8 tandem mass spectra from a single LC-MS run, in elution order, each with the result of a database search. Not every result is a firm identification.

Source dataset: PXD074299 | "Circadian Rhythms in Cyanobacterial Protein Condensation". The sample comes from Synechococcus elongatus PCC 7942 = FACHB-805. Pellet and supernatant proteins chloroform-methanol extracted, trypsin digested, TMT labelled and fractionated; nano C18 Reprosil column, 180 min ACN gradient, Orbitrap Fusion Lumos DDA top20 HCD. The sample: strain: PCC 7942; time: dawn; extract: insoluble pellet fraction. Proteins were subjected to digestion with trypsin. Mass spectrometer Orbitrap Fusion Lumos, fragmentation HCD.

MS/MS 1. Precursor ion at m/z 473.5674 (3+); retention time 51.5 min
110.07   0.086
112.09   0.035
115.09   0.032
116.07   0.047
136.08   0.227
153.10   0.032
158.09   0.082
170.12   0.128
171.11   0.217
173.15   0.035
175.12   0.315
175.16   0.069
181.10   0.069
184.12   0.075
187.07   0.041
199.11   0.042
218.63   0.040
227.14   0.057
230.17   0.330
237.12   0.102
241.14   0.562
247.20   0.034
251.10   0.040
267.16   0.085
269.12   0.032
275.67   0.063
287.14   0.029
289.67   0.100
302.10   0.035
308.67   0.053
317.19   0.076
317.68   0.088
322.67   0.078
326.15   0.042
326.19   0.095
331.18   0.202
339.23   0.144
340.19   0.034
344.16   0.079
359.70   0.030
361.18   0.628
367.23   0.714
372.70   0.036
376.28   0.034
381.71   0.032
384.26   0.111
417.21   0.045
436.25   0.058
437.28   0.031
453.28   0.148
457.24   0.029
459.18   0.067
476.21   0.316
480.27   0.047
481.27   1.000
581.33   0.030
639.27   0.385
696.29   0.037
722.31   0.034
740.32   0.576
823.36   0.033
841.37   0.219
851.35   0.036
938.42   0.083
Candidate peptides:
  (tmt)-HNPTTYDGER, firm
Calculated mass: 1417.6789 Da
Share of listed intensity explained: 80%
Protein's organism: Synechococcus elongatus
Neutral mass: 1417.680 Da
Peak annotations: 110.07 imm. H | 112.09 imm. R-NH3 | 136.08 imm. Y | 158.09 y1-NH3 | 171.11 int(PT-CO) | 175.12 y1 | 181.10 y3^2+ | 184.12 b1^2+ | 187.07 int(GE) | 199.11 int(PT) | 230.17 intact tag | 241.14 b2^2+ | 287.14 y2-NH3 | 289.67 b3^2+ | 302.10 int(DGE) | 331.18 b4-H2O^2+ | 339.23 a1 | 340.19 b4^2+ | 344.16 y3-NH3 | 361.18 y3 | 367.23 b1 | 381.71 b5-H2O^2+ | 453.28 a2 | 459.18 y4-NH3 | 476.21 y4 | 481.27 b2 | 639.27 y5 | 722.31 y6-H2O | 740.32 y6 | 823.36 y7-H2O | 841.37 y7 | 938.42 y8

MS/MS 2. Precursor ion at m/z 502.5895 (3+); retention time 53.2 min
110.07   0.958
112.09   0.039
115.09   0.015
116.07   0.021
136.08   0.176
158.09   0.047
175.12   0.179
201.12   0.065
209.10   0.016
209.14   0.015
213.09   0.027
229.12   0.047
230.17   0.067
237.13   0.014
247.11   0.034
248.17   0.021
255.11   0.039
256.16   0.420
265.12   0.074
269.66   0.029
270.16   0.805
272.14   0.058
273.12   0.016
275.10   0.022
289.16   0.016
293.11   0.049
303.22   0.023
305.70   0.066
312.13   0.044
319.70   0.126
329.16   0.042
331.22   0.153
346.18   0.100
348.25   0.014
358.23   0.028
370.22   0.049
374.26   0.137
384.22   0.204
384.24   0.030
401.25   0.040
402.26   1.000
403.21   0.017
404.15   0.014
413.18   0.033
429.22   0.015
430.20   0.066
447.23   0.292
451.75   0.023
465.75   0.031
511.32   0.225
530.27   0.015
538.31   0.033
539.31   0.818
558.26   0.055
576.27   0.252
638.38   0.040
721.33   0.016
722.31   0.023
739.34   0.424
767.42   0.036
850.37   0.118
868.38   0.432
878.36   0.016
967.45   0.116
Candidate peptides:
  (tmt)-TAHVEYETGNR, firm
Calculated mass: 1504.7473 Da
Share of listed intensity explained: 89%
Protein's organism: Synechococcus elongatus
Neutral mass: 1504.747 Da
Peak annotations: 110.07 imm. H | 112.09 imm. R-NH3 | 136.08 imm. Y | 158.09 y1-NH3 | 175.12 y1 | 201.12 int(VE-CO) | 209.10 int(AH) | 209.14 int(HV-CO) | 229.12 int(VE) | 230.17 intact tag | 237.13 int(HV) | 255.11 int(TGN-H2O) | 265.12 int(EY-CO) | 270.16 b3^2+ | 272.14 y2-NH3 | 273.12 int(TGN) | 275.10 int(EY-H2O) | 289.16 y2 | 293.11 int(EY) | 303.22 a1 | 319.70 b4^2+ | 329.16 y3-NH3 | 331.22 b1 | 346.18 y3 | 374.26 a2 | 384.22 b5^2+ | 384.24 b2-H2O | 402.26 b2 | 429.22 y4-H2O | 430.20 y4-NH3 | 447.23 y4 | 465.75 b6^2+ | 511.32 a3 | 530.27 b7^2+ | 539.31 b3 | 558.26 y5-H2O | 576.27 y5 | 638.38 b4 | 721.33 y6-H2O | 722.31 y6-NH3 | 739.34 y6 | 767.42 b5 | 850.37 y7-H2O | 868.38 y7 | 967.45 y8

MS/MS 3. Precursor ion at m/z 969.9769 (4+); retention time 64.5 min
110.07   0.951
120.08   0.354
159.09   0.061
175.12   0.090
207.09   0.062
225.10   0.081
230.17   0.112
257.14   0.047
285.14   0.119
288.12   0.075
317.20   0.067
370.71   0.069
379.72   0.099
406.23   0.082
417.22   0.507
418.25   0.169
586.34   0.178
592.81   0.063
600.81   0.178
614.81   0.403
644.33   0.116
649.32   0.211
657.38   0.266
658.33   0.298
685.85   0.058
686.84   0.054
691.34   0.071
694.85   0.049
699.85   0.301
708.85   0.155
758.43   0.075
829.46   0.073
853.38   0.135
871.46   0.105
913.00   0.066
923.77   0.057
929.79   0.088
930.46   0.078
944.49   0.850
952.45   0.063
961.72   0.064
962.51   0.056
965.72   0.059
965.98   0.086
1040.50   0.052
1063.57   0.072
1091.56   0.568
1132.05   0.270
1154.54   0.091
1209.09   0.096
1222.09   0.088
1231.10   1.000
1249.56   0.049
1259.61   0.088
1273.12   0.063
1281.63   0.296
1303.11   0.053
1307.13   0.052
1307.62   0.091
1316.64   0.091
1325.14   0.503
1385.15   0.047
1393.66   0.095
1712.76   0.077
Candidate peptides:
  (tmt)-STPAATADFHSTPTPSPLRPSSSEATTVSAYN(deam)GQGR, firm
Calculated mass: 3875.8765 Da
Share of listed intensity explained: 82%
Neutral mass: 3875.878 Da
Peak annotations: 110.07 imm. H | 120.08 imm. F | 175.12 y1 | 207.09 int(HS-H2O) | 225.10 int(HS) | 230.17 intact tag | 257.14 int(FH-CO) | 285.14 int(FH) | 288.12 int(TAD) | 317.20 b1 | 417.22 y4 | 418.25 b2 | 586.34 b4 | 614.81 b10^2+ | 649.32 b11-H2O^2+ | 657.38 b5 | 658.33 b11^2+ | 699.85 b12-H2O^2+ | 708.85 b12^2+ | 758.43 b6 | 829.46 b7 | 853.38 y8 | 944.49 b8 | 952.45 y9 | 965.72 precursor-NH3^4+ | 965.98 precursor-NH3^4+ iso1 | 1040.50 y30^3+ | 1063.57 a9 | 1091.56 b9 | 1132.05 y22^2+ | 1154.54 y11 | 1222.09 y24-H2O^2+ | 1231.10 y24^2+ | 1273.12 y25-NH3^2+ | 1281.63 y25^2+ | 1325.14 y26^2+ | 1385.15 y27-NH3^2+ | 1393.66 y27^2+ | 1712.76 y17

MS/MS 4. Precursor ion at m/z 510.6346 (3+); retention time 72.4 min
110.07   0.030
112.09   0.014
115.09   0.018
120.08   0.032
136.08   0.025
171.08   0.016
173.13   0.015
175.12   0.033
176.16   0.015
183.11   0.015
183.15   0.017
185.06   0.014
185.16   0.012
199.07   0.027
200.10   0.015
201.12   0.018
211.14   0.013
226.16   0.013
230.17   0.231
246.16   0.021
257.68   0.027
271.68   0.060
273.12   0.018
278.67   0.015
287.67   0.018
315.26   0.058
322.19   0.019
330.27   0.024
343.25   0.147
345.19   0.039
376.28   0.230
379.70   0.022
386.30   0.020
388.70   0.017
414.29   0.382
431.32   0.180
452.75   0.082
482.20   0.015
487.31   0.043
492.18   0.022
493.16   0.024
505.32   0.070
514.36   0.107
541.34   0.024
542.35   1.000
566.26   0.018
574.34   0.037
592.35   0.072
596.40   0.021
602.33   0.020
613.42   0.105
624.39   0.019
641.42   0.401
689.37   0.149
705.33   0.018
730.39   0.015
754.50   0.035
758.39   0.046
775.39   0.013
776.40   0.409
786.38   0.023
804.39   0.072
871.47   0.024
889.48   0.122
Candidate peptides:
  (tmt)-IAQVLSD(-h2o)SEK(tmt), fair
  (tmt)-IAQVLSDS(-h2o)EK(tmt), speculative
The peaks do not settle the modification site.
Protein's organism: Synechococcus sp.
Neutral mass: 1528.882 Da
Peak annotations (top candidate): 173.13 int(LS-CO) | 183.11 int(LS-H2O) | 185.06 int(SD(-h2o)) | 200.10 int(AQ) | 201.12 int(LS) | 230.17 intact tag | 287.67 y3-H2O^2+ | 315.26 a1 | 343.25 b1 | 345.19 y4^2+ | 376.28 y1 | 379.70 y5-H2O^2+ | 386.30 a2 | 388.70 y5^2+ | 414.29 b2 | 487.31 y2-H2O | 505.32 y2 | 514.36 a3 | 542.35 b3 | 574.34 y3-H2O | 592.35 y3 | 613.42 a4 | 624.39 b4-NH3 | 641.42 b4 | 689.37 y4 | 754.50 b5 | 758.39 y5-H2O | 776.40 y5 | 871.47 y6-H2O | 889.48 y6

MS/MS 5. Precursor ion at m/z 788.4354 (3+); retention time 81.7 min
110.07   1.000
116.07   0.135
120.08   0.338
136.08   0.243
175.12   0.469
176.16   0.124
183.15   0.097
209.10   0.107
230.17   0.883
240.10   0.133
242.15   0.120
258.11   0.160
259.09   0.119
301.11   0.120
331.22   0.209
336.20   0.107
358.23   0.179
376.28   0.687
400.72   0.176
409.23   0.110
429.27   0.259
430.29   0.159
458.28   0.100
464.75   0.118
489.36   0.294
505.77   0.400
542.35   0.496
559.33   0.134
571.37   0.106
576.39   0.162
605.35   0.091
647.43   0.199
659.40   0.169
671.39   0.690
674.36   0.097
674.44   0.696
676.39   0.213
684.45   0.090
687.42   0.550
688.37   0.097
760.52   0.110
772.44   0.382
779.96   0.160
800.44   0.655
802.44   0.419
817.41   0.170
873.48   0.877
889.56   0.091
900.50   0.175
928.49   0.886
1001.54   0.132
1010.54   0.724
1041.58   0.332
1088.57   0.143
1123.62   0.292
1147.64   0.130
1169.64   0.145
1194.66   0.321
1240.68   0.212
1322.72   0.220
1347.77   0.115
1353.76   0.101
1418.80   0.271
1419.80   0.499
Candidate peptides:
  (tmt)-QAIEEQIQALHAN(deam)GQTLLR, firm
Calculated mass: 2362.2808 Da
Share of listed intensity explained: 63%
Protein's organism: Synechococcus elongatus
Neutral mass: 2362.284 Da
Peak annotations: 110.07 imm. H | 175.12 y1 | 209.10 int(HA) | 230.17 intact tag | 240.10 int(EQ-H2O) | 242.15 int(QI) | 258.11 int(EQ) | 259.09 int(EE) | 301.11 int(N(deam)GQ) | 358.23 b1 | 429.27 b2 | 505.77 y9^2+ | 542.35 b3 | 671.39 b4 | 687.42 y6 | 772.44 a5 | 800.44 b5 | 802.44 y7 | 873.48 y8 | 900.50 a6 | 928.49 b6 | 1010.54 y9 | 1041.58 b7 | 1123.62 y10 | 1169.64 b8 | 1194.66 y11 | 1240.68 b9 | 1322.72 y12 | 1353.76 b10

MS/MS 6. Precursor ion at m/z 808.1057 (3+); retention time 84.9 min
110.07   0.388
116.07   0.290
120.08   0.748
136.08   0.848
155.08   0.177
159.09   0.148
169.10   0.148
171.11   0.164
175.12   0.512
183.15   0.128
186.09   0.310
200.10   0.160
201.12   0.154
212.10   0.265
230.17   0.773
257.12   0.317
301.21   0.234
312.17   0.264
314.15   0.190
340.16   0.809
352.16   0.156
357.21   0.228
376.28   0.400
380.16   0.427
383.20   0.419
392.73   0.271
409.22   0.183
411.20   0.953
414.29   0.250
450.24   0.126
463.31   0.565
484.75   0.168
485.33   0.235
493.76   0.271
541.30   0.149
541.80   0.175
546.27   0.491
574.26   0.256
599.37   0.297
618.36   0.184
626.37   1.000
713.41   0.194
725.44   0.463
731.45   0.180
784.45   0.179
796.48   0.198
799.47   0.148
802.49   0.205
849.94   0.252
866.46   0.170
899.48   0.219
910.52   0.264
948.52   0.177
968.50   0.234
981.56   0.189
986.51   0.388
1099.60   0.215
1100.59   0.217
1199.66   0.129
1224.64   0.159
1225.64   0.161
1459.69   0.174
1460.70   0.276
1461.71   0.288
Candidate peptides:
  (tmt)-ALANNADSLVN(deam)GAANAVYSK(tmt), firm
Calculated mass: 2421.2905 Da
Share of listed intensity explained: 43%
Neutral mass: 2421.295 Da
Peak annotations: 136.08 imm. Y | 200.10 int(GAA) | 230.17 intact tag | 257.12 int(AAN) | 301.21 b1 | 314.15 int(GAAN) | 376.28 y1 | 414.29 b2 | 463.31 y2 | 485.33 b3 | 599.37 b4 | 626.37 y3 | 713.41 b5 | 725.44 y4 | 784.45 b6 | 796.48 y5 | 899.48 b7 | 910.52 y6 | 968.50 b8-H2O | 981.56 y7 | 986.51 b8 | 1099.60 b9 | 1100.59 b9 iso1 | 1224.64 y10 | 1225.64 y10 iso1

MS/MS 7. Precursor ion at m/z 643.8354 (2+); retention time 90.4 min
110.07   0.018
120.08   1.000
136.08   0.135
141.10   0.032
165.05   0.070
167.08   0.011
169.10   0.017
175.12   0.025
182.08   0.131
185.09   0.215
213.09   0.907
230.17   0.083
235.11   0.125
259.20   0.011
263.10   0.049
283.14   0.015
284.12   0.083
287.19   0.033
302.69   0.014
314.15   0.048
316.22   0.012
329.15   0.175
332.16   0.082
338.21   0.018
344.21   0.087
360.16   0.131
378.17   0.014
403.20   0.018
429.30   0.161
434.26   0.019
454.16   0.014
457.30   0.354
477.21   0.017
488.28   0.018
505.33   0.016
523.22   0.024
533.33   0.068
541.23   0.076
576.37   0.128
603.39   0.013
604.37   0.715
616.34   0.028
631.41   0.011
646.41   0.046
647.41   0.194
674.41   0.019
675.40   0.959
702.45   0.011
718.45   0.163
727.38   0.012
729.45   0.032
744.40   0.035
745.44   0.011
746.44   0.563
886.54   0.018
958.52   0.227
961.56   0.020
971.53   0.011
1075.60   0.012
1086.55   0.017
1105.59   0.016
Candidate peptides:
  (tmt)-GGLFAAPDFY, firm
Calculated mass: 1285.6546 Da
Share of listed intensity explained: 90%
Protein's organism: Synechococcus elongatus
Neutral mass: 1285.656 Da
Peak annotations: 120.08 imm. F | 136.08 imm. Y | 141.10 int(AP-CO) | 169.10 int(AP) | 182.08 y1 | 185.09 int(PD-CO) | 213.09 int(PD) | 230.17 intact tag | 235.11 int(DF-CO) | 259.20 a1 | 263.10 int(DF) | 284.12 int(APD) | 287.19 b1 | 316.22 a2 | 329.15 y2 | 344.21 b2 | 360.16 int(PDF) | 429.30 a3 | 457.30 b3 | 523.22 y4-H2O | 541.23 y4 | 576.37 a4 | 604.37 b4 | 647.41 a5 | 675.40 b5 | 718.45 a6 | 746.44 b6 | 958.52 b8 | 1105.59 b9

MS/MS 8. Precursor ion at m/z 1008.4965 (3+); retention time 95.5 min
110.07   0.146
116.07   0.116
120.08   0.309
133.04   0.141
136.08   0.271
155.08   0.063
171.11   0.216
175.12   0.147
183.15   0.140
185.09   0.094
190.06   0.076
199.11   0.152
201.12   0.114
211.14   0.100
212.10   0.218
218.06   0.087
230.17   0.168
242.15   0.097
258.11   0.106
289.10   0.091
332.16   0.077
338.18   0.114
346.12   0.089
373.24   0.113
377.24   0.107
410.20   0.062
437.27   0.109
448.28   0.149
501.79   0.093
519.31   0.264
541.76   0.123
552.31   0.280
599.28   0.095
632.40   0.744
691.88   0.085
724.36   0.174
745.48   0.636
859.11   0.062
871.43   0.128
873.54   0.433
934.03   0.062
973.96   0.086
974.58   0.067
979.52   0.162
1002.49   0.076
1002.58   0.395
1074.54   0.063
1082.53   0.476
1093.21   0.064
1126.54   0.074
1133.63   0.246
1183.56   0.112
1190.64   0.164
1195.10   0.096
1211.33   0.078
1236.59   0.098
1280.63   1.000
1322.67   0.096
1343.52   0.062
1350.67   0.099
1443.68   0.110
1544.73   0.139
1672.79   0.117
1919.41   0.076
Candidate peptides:
  (tmt)-FAALIQEMGC(cam)QTYPTPNFGDTLYR as its M+1 isotope, firm
Calculated mass: 3021.4568 Da
Share of listed intensity explained: 78%
Neutral mass: 3022.468 Da (M+1 peak)
Peak annotations: 120.08 imm. F | 133.04 imm. C(cam) | 136.08 imm. Y | 171.11 int(PT-CO) | 175.12 y1 | 190.06 int(GC(cam)-CO) | 199.11 int(PT) | 212.10 int(PN) | 218.06 int(GC(cam)) | 230.17 intact tag | 242.15 int(IQ) | 258.11 int(QE) | 289.10 int(C(cam)Q) | 338.18 y2 | 346.12 int(GC(cam)Q) | 377.24 b1 | 410.20 int(PTPN) | 448.28 b2 | 519.31 b3 | 541.76 y9^2+ | 552.31 y4 | 632.40 b4 | 724.36 y6 | 745.48 b5 | 871.43 y7 | 873.54 b6 | 974.58 a7 | 1002.49 precursor-NH3^3+ | 1002.58 b7 | 1082.53 y9 | 1133.63 b8 | 1183.56 y10 | 1190.64 b9 | 1280.63 y11 | 1322.67 a10 | 1350.67 b10 | 1443.68 y12 | 1544.73 y13 | 1672.79 y14